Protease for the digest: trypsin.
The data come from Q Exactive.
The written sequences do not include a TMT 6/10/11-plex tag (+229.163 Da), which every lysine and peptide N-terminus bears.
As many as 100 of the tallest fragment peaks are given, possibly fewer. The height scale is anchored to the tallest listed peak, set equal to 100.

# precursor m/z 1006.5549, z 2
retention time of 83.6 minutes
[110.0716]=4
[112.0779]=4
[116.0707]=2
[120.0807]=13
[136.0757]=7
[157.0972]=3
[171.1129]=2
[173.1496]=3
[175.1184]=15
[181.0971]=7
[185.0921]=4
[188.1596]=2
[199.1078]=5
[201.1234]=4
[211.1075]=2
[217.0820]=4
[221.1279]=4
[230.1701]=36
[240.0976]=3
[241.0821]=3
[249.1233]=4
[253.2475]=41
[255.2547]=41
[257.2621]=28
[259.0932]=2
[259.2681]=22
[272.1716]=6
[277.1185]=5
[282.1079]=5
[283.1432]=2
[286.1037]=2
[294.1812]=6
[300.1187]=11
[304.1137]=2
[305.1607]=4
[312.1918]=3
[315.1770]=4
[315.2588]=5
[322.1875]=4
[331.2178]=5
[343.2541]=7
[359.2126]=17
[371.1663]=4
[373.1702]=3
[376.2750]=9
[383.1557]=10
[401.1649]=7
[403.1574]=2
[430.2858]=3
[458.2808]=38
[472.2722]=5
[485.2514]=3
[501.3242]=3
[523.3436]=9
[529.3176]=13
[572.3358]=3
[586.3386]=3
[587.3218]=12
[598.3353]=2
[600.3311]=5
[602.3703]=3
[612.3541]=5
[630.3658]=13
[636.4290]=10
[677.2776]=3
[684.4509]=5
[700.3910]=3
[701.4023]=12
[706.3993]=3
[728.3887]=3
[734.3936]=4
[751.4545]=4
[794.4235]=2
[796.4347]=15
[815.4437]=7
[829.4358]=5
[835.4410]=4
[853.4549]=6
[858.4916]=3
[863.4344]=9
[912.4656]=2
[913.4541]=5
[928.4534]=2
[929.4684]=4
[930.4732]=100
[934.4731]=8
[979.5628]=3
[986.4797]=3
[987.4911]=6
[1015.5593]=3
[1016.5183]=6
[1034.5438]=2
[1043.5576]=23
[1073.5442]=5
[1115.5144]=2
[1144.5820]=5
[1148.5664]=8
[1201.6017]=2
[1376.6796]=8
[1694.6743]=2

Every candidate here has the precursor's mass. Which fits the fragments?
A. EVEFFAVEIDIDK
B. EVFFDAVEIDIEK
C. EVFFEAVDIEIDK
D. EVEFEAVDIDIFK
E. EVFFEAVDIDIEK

EVEFEAVDIDIFK, choice D. Matched b and y fragment ions: 5 for A, 3 for B, 3 for C, 13 for D and 3 for E.

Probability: 0.99
Fragment annotation: 376.2750 = y1+, 523.3436 = y2+, 636.4290 = y3+, 751.4545 = y4+, 979.5628 = y6+, 359.2126 = b1+, 458.2808 = b2+, 587.3218 = b3+, 734.3936 = b4+, 863.4344 = b5+, 934.4731 = b6+, 1148.5664 = b8+, 1376.6796 = b10+, 331.2178 = a1+, 430.2858 = a2+, 706.3993 = a4+, 835.4410 = a5+, 120.0807 = imm. F, 230.1701 = whole tag